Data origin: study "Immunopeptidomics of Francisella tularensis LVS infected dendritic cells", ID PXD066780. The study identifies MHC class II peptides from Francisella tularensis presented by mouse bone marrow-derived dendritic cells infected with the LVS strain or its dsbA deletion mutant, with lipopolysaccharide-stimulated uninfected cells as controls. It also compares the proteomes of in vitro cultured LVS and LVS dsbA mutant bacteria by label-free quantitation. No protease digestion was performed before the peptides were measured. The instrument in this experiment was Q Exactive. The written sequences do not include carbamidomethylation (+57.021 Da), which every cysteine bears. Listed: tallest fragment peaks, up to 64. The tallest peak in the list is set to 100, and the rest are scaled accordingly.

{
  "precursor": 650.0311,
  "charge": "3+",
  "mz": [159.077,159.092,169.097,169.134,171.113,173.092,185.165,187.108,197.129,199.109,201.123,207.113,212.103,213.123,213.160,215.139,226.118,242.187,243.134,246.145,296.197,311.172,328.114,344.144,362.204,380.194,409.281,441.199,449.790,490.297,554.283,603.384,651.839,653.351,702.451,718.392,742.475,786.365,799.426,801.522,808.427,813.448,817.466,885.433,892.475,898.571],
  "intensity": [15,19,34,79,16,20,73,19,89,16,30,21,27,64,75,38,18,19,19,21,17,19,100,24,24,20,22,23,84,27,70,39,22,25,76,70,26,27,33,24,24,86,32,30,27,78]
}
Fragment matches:
- a2, 169.134
- y3-NH3^2+, 173.092
- b2, 197.129
- int(PVV), 296.197
- int(PDD), 328.114
- int(DDL), 344.144
- y3, 362.204
- int(PVVI), 409.281
- int(PDDL), 441.199
- y8^2+, 449.790
- y4, 490.297
- int(PDDLL), 554.283
- y5, 603.384
- b6, 653.351
- y6, 702.451
- y7, 801.522
- b8-H2O, 885.433
- y8, 898.571
Best candidate: VPDDLLYSFPVVIKNKT
ID confidence: 99%
Modified residues: none
Elemental formula: C92H146N20O26
Error: -0.1 ppm
Explained intensity: 48%
Backbone bonds with an ion: 8 of 16
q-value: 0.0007
Source protein: Malate dehydrogenase, cytoplasmic (Mdh1, P14152)
Residues: 280-296
Taxon: Mus musculus
Residues whose order the peaks leave open: V1-P2, D3-L6, Y7-F9, N15-T17